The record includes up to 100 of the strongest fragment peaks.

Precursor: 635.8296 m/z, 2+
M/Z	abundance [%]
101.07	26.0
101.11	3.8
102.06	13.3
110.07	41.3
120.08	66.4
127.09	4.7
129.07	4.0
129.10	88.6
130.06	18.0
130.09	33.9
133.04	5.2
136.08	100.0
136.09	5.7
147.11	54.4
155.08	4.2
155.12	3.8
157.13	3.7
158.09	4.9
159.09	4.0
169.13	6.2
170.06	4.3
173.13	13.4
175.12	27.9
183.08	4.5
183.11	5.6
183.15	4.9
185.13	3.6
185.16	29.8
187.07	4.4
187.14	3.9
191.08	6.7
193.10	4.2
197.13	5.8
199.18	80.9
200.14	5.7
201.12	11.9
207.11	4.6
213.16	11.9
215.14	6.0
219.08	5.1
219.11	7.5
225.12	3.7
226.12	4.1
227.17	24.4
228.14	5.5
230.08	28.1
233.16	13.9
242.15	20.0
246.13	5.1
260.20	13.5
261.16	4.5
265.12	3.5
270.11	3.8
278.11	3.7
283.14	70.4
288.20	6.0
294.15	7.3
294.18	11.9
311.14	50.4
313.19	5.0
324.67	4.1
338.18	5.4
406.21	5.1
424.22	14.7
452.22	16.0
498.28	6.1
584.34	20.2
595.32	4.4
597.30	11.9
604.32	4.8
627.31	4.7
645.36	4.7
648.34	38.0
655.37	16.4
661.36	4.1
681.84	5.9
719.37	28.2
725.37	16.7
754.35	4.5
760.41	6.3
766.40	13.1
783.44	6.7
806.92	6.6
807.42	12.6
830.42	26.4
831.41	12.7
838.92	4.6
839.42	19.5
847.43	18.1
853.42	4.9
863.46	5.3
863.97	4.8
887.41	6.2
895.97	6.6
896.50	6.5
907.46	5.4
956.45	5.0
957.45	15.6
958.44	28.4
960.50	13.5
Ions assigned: 147.11 (y1); 294.15 (y2); 648.34 (y6); 324.67 (y6^2); 719.37 (y7); 847.43 (y8); 311.14 (b2); 424.22 (b3); 129.10 (y1-H2O); 130.09 (y1-NH3); 584.34 (y6-CH4SO); 406.21 (b3-H2O); 283.14 (a2); 313.19 (int. IQA); 101.07 (immonium Q); 101.11 (immonium K); 120.08 (immonium F); 136.08 (immonium Y)
Matches:
  YFIQAPSAVM[+15.9949]K (firm)
Modifications: oxidation on M10
Molecular formula: C59H91N13O16S
Calculated mass: 1269.6427 Da
Backbone bonds with an ion: 6 of 10
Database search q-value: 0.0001
Source protein: Presequence protease, mitochondrial (100120144, A0A7M7G4T9)
Residues: 453-463
Neutral mass: 1269.645 Da

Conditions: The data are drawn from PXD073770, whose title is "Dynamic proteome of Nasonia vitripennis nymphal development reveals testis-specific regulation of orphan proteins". The sample was taken from Nasonia vitripennis. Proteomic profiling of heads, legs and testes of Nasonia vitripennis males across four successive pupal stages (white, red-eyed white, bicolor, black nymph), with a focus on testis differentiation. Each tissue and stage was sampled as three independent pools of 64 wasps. Protein cleavage by trypsin. What were the spectra measured on? Q Exactive HF.